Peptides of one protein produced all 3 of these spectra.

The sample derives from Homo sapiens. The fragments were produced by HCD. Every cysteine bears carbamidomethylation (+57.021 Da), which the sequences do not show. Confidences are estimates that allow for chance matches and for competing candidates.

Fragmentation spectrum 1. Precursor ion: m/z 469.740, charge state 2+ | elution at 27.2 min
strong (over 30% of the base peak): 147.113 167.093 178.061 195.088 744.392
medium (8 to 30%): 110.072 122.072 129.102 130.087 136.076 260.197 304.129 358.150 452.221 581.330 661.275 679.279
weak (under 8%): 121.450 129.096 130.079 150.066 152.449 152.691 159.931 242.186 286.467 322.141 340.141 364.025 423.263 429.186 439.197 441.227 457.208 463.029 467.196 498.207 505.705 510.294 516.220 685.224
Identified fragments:
Imm-H: 110.072
y1-H2O: 129.102
y1-NH3: 130.087
Imm-Y: 136.076
y1: 147.113
a2: 167.093
b2: 195.088
y2-H2O: 242.186
y2: 260.197
int. YAS-H2O: 304.129
int. YAS: 322.141
b6^2: 340.141
b3: 358.150
y3: 423.263
b4: 429.186
y7^2: 441.227
b5-H2O: 498.207
y4: 510.294
b5: 516.220
y5: 581.330
b6-H2O: 661.275
b6: 679.279
y6: 744.392
Assignment: GHYASYIK
Confidence: confident, 99%
Runners-up: none

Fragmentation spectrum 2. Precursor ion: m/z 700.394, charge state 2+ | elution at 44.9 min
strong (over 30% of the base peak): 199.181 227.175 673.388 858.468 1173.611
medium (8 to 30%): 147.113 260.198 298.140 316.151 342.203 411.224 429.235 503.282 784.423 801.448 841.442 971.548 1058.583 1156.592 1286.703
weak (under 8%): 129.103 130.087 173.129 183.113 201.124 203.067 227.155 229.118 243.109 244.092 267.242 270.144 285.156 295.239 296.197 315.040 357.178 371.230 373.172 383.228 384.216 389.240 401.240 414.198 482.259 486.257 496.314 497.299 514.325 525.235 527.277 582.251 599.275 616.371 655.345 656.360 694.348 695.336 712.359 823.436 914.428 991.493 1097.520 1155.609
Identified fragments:
y1-H2O: 129.103
y1-NH3: 130.087
y1: 147.113
int. SL-CO: 173.129
int. SL-H2O: 183.113
a2: 199.181
int. SL: 201.124
int. DS: 203.067
b2: 227.175
int. LD: 229.118
int. GQG: 243.109
int. NE: 244.092
y2: 260.198
int. GIN: 285.156
int. LDS-H2O: 298.140
int. LDS: 316.151
b3: 342.203
int. INE: 357.178
y3-H2O: 371.230
int. DSLG: 373.172
y3: 389.240
a4: 401.240
b4-H2O: 411.224
int. GINE: 414.198
b4: 429.235
y4-NH3: 486.257
y4: 503.282
y5: 616.371
y6-NH3: 656.360
y6: 673.388
b8: 784.423
y7: 801.448
y8-NH3: 841.442
y8: 858.468
y9: 971.548
y10: 1058.583
y11-H2O: 1155.609
y11-NH3: 1156.592
y11: 1173.611
y12: 1286.703
Assignment: ILDSLGQGINELK
Confidence: confident, 99%
Runners-up: none

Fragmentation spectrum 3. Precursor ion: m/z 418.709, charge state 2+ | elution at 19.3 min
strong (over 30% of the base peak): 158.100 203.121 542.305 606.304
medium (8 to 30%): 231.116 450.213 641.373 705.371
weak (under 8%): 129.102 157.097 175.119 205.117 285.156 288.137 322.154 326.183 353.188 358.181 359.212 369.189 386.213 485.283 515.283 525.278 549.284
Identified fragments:
int. VG-CO: 129.102
int. VG: 157.097
y1: 175.119
a2: 203.121
b2: 231.116
int. GVQ: 285.156
b3: 288.137
y2: 322.154
y6^2: 353.188
y3-CH4SO: 386.213
y3: 450.213
y4-CH4SO: 485.283
y5-CH4SO: 542.305
y4: 549.284
y5: 606.304
y6-CH4SO: 641.373
y6: 705.371
Assignment: MVGVQM[Oxidation]R
Confidence: confident, 99%
Runners-up: none

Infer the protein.
DENN domain-containing protein 2D (DENND2D, Q9H6A0).

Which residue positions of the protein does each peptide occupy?
MVGVQMR (306-312), ILDSLGQGINELK (354-366), GHYASYIK (388-395).

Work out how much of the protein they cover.
Coverage by residue: 28 of 471 (6%).